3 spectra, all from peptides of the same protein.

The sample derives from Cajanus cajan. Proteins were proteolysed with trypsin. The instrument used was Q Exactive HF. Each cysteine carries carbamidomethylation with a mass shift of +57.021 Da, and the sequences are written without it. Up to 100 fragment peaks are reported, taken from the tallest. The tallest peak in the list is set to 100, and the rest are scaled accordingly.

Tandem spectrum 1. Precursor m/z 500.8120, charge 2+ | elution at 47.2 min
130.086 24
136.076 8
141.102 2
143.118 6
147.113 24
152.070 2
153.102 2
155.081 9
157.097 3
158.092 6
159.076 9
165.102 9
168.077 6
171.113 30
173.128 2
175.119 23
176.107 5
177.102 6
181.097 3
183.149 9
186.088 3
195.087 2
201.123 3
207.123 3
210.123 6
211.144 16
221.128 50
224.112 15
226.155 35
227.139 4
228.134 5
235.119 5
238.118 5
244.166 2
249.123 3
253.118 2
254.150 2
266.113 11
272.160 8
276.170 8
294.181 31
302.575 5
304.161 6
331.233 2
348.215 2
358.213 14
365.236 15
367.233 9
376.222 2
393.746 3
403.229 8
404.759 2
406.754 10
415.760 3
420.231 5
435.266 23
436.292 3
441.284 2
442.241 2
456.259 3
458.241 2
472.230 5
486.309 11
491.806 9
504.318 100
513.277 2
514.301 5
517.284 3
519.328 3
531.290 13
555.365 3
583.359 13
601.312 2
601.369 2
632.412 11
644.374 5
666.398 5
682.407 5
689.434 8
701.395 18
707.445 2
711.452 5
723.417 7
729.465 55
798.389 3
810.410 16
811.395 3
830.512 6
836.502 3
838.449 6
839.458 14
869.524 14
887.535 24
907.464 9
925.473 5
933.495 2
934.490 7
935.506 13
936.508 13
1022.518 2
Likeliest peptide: IGTPKPLFK (secure)
Peak assignments: 130.086 y1-17; 143.118 a2; 147.113 y1; 153.102 b2-18; 159.076 internal GT; 171.113 b2; 183.149 internal PL-28; 211.144 internal PL; 226.155 internal PK; 244.166 a3; 254.150 b3-18; 272.160 b3; 276.170 y2-18; 294.181 y2; 358.213 internal PLF; 365.236 y6^2; 406.754 y7-18^2; 415.760 y7^2; 435.266 y8-18^2; 436.292 internal PKPL; 486.309 y4-18; 491.806 prec-18^2; 504.318 y4; 583.359 internal PKPLF; 632.412 y5; 689.434 b7-18; 707.445 b7; 729.465 y6; 830.512 y7; 836.502 b8-18; 869.524 y8-18; 887.535 y8

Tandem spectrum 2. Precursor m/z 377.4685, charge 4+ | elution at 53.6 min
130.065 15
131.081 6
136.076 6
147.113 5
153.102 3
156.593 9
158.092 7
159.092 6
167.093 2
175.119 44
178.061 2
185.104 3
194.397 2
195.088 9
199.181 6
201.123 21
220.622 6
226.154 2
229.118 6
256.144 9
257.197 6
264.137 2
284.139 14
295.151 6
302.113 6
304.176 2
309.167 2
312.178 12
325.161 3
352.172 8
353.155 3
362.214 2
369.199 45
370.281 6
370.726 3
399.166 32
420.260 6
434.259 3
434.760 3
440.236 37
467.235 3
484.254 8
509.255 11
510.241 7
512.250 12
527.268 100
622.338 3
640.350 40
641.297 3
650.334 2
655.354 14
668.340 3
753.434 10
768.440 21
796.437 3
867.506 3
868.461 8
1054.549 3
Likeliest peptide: VKKPWDIISAGHR (secure)
Peak assignments: 156.593 y2^2; 158.092 y1-17; 159.092 immonium W; 167.093 internal GH-28; 175.119 y1; 185.104 y3^2; 195.088 internal GH; 201.123 internal IS; 220.622 y4^2; 226.154 internal KP; 229.118 internal DI; 256.144 internal PW-28; 257.197 internal KK; 264.137 y5^2; 284.139 internal PW; 295.151 y2-17; 302.113 internal WD; 312.178 y2; 352.172 y3-17; 353.155 internal SAGH; 369.199 y3; 399.166 internal PWD; 434.259 b7^2; 434.760 b7^2+i; 440.236 y4; 509.255 y5-18; 510.241 y5-17; 512.250 internal PWDI; 527.268 y5; 622.338 y6-18; 640.350 y6; 753.434 y7; 867.506 b7; 868.461 y8; 1054.549 y9

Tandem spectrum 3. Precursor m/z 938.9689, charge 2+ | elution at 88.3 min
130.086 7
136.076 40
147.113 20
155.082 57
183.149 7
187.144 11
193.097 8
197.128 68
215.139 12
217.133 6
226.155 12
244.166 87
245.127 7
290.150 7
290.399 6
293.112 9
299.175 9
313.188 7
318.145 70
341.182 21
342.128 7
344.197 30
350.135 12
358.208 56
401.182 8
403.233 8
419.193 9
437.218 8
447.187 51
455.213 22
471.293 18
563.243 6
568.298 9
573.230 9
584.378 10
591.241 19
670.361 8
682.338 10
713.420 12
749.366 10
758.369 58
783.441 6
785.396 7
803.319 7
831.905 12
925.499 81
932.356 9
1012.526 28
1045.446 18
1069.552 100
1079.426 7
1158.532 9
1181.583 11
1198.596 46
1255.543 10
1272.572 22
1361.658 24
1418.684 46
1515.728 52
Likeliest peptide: ITFPGYEGSPDELLNPK (secure)
Peak assignments: 130.086 y1-17; 136.076 immonium Y; 147.113 y1; 155.082 internal PG; 187.144 a2; 197.128 b2-18; 215.139 b2; 217.133 internal FP-28; 226.155 y2-18; 244.166 y2; 245.127 internal FP; 293.112 internal YE; 318.145 internal PGY; 341.182 y3-17; 342.128 internal PDE; 344.197 b3-18; 350.135 internal GYE; 358.208 y3; 447.187 internal PGYE; 455.213 internal PDEL; 471.293 y4; 568.298 internal PDELL; 584.378 y5; 591.241 internal PGYEGS; 682.338 internal PDELLN; 713.420 y6; 749.366 y14-18^2; 758.369 y14^2; 831.905 y15^2; 925.499 y8; 1012.526 y9; 1069.552 y10; 1198.596 y11; 1361.658 y12; 1418.684 y13; 1515.728 y14

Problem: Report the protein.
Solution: methionine--tRNA ligase (KK1_021634, A0A151TLV7).

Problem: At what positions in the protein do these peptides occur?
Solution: VKKPWDIISAGHR (552-564), IGTPKPLFK (565-573), ITFPGYEGSPDELLNPK (743-759).

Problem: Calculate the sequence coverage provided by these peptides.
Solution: Sequence coverage: 39/803 residues, 5%.